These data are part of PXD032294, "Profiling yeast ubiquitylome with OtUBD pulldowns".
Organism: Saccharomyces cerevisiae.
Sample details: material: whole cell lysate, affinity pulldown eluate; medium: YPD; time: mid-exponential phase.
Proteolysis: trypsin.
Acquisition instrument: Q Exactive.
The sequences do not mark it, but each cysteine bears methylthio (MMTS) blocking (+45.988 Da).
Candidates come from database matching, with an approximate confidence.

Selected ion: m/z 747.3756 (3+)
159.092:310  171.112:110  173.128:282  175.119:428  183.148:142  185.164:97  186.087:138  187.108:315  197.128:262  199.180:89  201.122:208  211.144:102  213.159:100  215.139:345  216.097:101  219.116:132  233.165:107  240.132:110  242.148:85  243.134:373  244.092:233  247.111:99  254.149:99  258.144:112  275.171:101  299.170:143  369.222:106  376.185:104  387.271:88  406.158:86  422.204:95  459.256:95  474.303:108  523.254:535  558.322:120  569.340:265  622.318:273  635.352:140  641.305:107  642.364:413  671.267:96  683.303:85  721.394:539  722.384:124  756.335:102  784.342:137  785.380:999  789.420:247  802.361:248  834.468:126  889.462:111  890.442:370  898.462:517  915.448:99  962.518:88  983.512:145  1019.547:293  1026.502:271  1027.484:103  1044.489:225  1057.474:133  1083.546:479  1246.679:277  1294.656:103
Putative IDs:
- NEQETSILELGQLYVTM[Oxidation]GAK (confidence 0.99)
Chemical formula: C96H158N24O35S
Monoisotopic mass: 2239.1042 Da
Mass error: +0.3 ppm
Matched intensity: 40%
Organism: Saccharomyces cerevisiae
Stretches of unproven order: N1-E2, Q3-I7, G11-Q12, G18-K20
Ion assignments:
y2-NH3	201.122
a2	216.097
b2	244.092
y3-NH3	258.144
y3	275.171
int. LGQ	299.170
y4	422.204
y5-CH4SO	459.256
y5	523.254
y6-CH4SO	558.322
y6	622.318
b6-H2O	671.267
b7-H2O	784.342
y7	785.380
b7	802.361
y8-CH4SO	834.468
y8	898.462
b8	915.448
y10-CH4SO	1019.547
b9	1044.489
y10	1083.546